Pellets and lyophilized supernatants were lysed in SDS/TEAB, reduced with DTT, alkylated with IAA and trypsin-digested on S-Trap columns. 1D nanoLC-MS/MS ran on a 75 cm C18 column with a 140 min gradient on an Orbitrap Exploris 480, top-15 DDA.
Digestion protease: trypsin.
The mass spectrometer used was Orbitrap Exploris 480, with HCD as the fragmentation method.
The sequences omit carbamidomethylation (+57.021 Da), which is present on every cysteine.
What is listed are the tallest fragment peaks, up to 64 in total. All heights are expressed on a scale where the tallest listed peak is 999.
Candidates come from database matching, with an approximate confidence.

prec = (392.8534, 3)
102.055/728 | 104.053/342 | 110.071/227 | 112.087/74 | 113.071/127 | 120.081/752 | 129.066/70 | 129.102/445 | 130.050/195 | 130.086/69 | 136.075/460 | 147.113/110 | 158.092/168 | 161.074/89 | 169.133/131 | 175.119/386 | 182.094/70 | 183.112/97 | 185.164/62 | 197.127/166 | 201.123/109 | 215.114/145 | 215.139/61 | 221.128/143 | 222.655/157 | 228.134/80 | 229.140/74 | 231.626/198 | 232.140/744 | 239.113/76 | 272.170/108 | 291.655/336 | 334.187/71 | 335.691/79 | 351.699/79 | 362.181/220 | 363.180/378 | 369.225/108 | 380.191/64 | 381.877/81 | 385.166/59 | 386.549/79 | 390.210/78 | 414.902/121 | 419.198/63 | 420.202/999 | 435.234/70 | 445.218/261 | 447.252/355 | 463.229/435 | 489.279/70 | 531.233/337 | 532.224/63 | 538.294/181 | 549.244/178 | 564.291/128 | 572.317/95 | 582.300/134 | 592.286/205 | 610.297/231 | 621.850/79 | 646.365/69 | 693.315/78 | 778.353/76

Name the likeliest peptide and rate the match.
ELHTFEGMGR
Probability correct: 99%

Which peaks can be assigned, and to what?
  102.055 a1
  104.053 imm. M
  110.071 imm. H
  112.087 imm. R-NH3
  120.081 imm. F
  158.092 y1-NH3
  175.119 y1
  182.094 y3^2
  215.114 y2-NH3
  215.139 a2
  232.140 y2
  239.113 internal HT
  362.181 b3-H2O
  363.180 y3
  380.191 b3
  420.202 y4
  463.229 b4-H2O
  531.233 y5-H2O
  549.244 y5
  610.297 b5-H2O

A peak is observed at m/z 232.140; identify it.
The peak at m/z 232.140 comes from y2, that is, the last 2 residues (GR), charge 1+.